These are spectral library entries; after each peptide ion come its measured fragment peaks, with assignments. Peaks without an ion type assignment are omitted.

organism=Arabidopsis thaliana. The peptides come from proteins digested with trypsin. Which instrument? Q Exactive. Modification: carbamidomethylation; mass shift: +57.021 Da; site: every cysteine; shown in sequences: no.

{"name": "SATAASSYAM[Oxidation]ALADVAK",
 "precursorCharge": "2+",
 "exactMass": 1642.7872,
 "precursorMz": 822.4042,
 "masses": [313.151, 384.189, 471.218, 503.285, 616.368, 687.408, 770.444, 834.442, 841.482, 905.479, 1004.545, 1068.544, 1091.576, 1155.576, 1178.610, 1242.609, 1249.648, 1313.647],
 "heights": [27, 13, 6, 18, 12, 17, 11, 20, 23, 39, 21, 38, 28, 49, 58, 100, 32, 55],
 "assignment": ["b4-H2O", "b5-H2O", "b6-H2O", "y5", "y6", "y7", "y8-CH4SO", "y8", "y9-CH4SO", "y9", "y10-CH4SO", "y10", "y11-CH4SO", "y11", "y12-CH4SO", "y12", "y13-CH4SO", "y13"]}
Est. probability: 99%